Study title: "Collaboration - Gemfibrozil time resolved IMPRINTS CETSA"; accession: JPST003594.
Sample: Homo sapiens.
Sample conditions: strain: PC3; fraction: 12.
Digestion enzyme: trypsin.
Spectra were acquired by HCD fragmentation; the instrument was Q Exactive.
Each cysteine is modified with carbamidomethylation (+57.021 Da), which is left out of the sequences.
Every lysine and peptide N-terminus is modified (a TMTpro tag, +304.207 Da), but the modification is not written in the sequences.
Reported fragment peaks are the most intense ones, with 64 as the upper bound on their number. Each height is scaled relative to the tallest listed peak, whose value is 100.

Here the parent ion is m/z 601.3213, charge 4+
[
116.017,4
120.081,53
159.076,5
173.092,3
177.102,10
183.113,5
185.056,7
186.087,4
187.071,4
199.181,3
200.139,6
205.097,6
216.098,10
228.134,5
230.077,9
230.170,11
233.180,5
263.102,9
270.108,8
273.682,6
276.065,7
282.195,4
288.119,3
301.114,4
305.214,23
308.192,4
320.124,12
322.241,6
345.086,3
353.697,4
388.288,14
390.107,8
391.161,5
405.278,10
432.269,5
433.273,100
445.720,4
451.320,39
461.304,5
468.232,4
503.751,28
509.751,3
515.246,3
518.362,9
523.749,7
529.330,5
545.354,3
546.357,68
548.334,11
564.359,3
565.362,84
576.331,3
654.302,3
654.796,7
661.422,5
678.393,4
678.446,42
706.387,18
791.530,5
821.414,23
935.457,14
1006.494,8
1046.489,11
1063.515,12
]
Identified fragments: 120.081: F immonium, 159.076: int(DA-28), 173.092: int(AT), 177.102: int(GF-28), 186.087: int(NA), 187.071: int(DA), 200.139: int(NI-28), 205.097: int(GF), 216.098: int(TN), 228.134: int(NI), 230.077: int(DN), 263.102: int(FD), 270.108: int(DAT-18), 276.065: int(CD), 288.119: int(DAT), 301.114: int(DNA), 305.214: whole tag, 320.124: int(GFD), 390.107: int(CDN), 391.161: int(AGFD), 405.278: a1, 433.273: b1, 451.320: y1, 518.362: a2, 529.330: b2-17, 546.357: b2, 548.334: y2-17, 565.362: y2, 661.422: y3-17, 678.393: a3, 678.446: y3, 706.387: b3, 791.530: y4, 821.414: b4, 935.457: b5, 1006.494: b6, 1046.489: b7-17, 1063.515: b7
ID: QLCDNAGFDATNILNK
Confidence: 0.99
Mods: only the fixed ones
Molecular formula: C91[13C]14H170N24[15N]4O33S
Share of listed intensity explained: 81%
Backbone bonds with an ion: 11 of 15
Protein: T-complex protein 1 subunit eta (CCT7, Q99832)
Organism: Homo sapiens
Precursor neutral mass: 2401.256 Da
Order not fixed by the main ion series: F8-N12